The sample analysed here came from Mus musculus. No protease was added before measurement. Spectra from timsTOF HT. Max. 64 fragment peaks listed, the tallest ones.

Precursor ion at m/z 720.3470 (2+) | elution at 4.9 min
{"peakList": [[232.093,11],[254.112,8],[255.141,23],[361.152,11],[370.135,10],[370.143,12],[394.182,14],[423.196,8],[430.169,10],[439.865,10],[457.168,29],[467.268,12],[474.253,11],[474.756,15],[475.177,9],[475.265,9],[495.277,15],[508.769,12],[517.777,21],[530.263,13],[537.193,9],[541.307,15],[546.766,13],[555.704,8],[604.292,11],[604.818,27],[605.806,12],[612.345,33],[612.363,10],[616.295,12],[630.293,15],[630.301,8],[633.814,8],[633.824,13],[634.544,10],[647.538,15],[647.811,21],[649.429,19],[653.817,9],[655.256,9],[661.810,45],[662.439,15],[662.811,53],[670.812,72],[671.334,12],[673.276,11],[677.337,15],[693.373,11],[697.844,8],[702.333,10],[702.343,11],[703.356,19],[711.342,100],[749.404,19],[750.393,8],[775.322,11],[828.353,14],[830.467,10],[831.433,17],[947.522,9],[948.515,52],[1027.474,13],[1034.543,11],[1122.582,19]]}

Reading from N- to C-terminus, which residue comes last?
V = valine.

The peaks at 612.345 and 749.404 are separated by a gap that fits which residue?
Taking the difference yields 137.059, in agreement with histidine (H), residue mass 137.059.

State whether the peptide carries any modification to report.
No, none to report.

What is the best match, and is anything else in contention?
SSGSSSPTHAKSAHV 0.99

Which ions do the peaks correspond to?
255.141 y2+, 541.307 y5+, 612.345 y6+, 749.404 y7+, 947.522 y9+, 474.253 y9++, 1034.543 y10+, 517.777 y10++, 232.093 b3+, 828.353 b9+, 1027.474 b11+, 661.810 b14++, 508.769 y10-H2O++, 475.177 b6-H2O+, 673.276 b8-H2O+, 711.342 precursor-H2O++, 423.196 internal SPTH

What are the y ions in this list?
y2, y5, y6, y7, y9 and y10.

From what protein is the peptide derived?
Claudin-11 (Cldn11, Q60771), residues 193 to 207.

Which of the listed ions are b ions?
b3, b9, b11 and b14.